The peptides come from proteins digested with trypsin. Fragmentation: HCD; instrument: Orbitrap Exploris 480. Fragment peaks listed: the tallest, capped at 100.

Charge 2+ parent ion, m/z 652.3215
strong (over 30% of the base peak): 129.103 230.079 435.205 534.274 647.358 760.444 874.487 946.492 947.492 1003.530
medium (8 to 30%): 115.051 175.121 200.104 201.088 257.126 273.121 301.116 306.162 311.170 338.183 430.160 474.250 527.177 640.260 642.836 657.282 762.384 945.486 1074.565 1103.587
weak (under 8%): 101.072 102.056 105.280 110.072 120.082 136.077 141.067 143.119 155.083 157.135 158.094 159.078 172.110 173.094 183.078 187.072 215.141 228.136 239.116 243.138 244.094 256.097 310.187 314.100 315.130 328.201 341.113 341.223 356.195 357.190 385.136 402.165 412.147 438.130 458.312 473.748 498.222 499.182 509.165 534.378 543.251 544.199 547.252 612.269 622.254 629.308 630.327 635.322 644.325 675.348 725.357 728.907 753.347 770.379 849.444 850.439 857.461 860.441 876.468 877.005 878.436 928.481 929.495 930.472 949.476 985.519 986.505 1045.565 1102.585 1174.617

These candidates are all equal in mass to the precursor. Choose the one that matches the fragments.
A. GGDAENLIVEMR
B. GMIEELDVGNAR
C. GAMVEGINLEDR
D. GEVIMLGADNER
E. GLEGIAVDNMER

A (GGDAENLIVEMR). Matched b and y ions by option: 16 for A, 1 for B, 1 for C, 2 for D and 2 for E.

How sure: 99%
Explained peaks:
m/z 647.358: y5
m/z 874.487: y7
m/z 534.274: y4
m/z 760.444: y6
m/z 1003.530: y8
m/z 230.079: b3
m/z 435.205: y3
m/z 306.162: y2
m/z 527.177: b6-NH3
m/z 301.116: b4
m/z 175.121: y1
m/z 640.260: b7-NH3
m/z 273.121: a4
m/z 1074.565: y9
m/z 657.282: b7
m/z 430.160: b5
m/z 115.051: b2
m/z 201.088: internal-AE
m/z 986.505: y8-NH3
m/z 985.519: y8-H2O
m/z 857.461: y7-NH3
m/z 412.147: b5-H2O
m/z 187.072: internal-DA
m/z 159.078: internal-DA-CO
m/z 102.056: immonium E
m/z 158.094: y1-NH3
m/z 228.136: internal-NL
m/z 544.199: b6
m/z 315.130: internal-AEN
m/z 173.094: internal-AE-CO
m/z 770.379: b8
m/z 183.078: internal-AE-H2O
m/z 402.165: a5
m/z 244.094: internal-EN
m/z 753.347: b8-NH3
m/z 630.327: y5-NH3
m/z 341.223: internal-NLI
Looks chimeric with: QAGVPSGMDLLGR, charge 2, m/z 650.84; its peaks: b2 200.104, b3 257.126, b4 356.195, y4 458.312, y9 945.486